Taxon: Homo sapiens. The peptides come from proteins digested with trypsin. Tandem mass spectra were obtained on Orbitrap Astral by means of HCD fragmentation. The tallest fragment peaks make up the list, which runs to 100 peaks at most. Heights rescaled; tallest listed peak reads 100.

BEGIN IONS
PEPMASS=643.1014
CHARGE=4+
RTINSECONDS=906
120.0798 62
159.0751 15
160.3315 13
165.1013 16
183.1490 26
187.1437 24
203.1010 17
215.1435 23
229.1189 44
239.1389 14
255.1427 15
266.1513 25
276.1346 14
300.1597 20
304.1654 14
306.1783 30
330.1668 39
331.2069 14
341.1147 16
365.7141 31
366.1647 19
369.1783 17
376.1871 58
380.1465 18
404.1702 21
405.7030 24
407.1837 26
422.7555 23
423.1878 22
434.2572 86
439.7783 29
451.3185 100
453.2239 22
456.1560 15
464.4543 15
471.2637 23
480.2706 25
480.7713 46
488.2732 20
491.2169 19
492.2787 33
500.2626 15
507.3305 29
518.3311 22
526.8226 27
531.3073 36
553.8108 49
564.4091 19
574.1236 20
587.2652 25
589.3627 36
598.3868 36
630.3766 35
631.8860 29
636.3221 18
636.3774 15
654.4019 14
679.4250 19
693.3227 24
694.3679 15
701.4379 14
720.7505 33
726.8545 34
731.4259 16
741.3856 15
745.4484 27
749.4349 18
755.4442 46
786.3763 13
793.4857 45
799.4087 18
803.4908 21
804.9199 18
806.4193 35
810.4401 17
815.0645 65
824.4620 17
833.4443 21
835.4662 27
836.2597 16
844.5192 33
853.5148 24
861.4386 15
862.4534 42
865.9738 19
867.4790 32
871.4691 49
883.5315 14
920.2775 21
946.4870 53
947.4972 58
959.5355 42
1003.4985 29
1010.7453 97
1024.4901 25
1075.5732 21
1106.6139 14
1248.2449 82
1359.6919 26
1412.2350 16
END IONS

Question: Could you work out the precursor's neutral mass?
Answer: Take the m/z, subtract 1.00728, multiply what remains by 4, and you get 2568.376 Da.

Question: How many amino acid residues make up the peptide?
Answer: 17 residues.

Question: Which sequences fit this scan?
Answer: (+304.21)-EPVTLDFLDAELENDIK(+304.21) (99%)

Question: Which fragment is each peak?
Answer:
| m/z | ion |
|---|---|
| 120.0798 | F immonium |
| 434.2572 | b1 |
| 451.3185 | y1 |
| 531.3073 | b2 |
| 564.4091 | y2 |
| 630.3766 | b3 |
| 679.4250 | y3 |
| 731.4259 | b4 |
| 793.4857 | y4 |
| 844.5192 | b5 |
| 959.5355 | b6 |
| 1106.6139 | b7 |

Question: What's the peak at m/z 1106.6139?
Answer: Identity of m/z 1106.6139: b7 - the first 7 residues (EPVTLDF), charge 1+.